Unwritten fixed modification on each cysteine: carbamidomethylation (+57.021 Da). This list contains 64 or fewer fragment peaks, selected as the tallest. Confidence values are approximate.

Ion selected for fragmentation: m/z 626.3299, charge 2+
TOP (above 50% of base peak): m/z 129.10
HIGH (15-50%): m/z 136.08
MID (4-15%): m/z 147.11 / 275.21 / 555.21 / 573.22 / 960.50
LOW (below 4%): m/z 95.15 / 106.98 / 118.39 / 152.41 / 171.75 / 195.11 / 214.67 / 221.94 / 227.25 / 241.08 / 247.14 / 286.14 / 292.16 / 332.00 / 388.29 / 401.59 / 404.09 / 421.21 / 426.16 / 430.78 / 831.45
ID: YKEEENALKK
ID confidence: almost certain, 99%
Modified residues: none | Chemical formula: C55H90N14O19 | Error: -4.3 ppm | Share of listed intensity explained: 76% | From protein: Cell division control protein 12 (CDC12, P32468) | Location: 342-351 | Taxon: Saccharomyces cerevisiae | Observed mass: 1250.645 Da
Identified fragments: y1 147.11, y2 275.21, y3 388.29, y7 831.45, y8 960.50, b2 292.16, b3 421.21, y1-H2O 129.10, immonium Y 136.08

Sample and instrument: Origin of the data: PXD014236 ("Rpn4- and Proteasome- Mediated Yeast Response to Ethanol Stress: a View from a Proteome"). The biological material was derived from Saccharomyces cerevisiae. Cells lysed by sonication in ProteaseMAX, reduced, alkylated, trypsin digested, desalted on Oasis HLB. Nano LC C18 (120 min gradient) on Q Exactive HF, DDA top 15. Sample conditions: medium: YPD. The enzyme used for digestion was trypsin. Instrument = Q Exactive HF.